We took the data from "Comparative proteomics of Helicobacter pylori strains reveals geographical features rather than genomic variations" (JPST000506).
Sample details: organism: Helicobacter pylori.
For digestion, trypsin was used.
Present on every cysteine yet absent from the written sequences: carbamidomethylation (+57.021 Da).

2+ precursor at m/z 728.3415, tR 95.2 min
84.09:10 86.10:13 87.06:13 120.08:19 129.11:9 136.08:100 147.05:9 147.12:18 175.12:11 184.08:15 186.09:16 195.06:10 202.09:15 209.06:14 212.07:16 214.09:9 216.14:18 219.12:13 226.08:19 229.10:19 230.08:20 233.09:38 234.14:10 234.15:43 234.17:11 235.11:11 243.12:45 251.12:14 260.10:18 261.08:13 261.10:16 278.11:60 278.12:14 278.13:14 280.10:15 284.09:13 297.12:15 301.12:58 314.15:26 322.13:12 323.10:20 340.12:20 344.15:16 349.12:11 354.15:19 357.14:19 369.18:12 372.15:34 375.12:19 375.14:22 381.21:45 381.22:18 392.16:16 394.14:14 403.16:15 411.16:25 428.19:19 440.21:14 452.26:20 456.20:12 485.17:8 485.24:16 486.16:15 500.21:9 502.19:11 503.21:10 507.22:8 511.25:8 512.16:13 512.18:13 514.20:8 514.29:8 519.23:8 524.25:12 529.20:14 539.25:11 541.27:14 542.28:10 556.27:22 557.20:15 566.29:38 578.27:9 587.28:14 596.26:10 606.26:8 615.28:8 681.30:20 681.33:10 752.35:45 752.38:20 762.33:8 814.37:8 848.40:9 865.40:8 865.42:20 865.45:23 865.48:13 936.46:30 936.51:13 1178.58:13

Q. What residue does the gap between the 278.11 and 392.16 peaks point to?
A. The distance between the peaks is 114.05, which fits the residue mass of asparagine (N), 114.04.

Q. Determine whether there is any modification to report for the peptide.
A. No modification to report.

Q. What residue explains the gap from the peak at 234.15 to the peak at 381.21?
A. Taking the difference yields 147.06, in agreement with phenylalanine (F), residue mass 147.07.

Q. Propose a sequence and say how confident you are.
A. YNNQALADNAFSK
ID confidence: near certain, 99%

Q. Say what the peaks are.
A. 136.08 [imm. Y] | 278.11 [b2] | 301.12 [ADN internal] | 381.21 [y3] | 752.35 [y7] | 234.15 [y2] | 566.29 [y5] | 372.15 [ADNA internal] | 314.15 [NQA internal] | 865.45 [y8] | 375.14 [b3-NH3] | 452.26 [y4] | 428.19 [NNQA internal] | 120.08 [imm. F] | 260.10 [b2-H2O] | 216.14 [y2-H2O] | 392.16 [b3] | 1178.58 [y11] | 261.08 [b2-NH3] | 524.25 [y10-NH3 2+] | 681.33 [y6] | 848.40 [y8-NH3]

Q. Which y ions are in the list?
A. y2, y3, y4, y5, y6, y7, y8 and y11.

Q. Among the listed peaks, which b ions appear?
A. b2 and b3.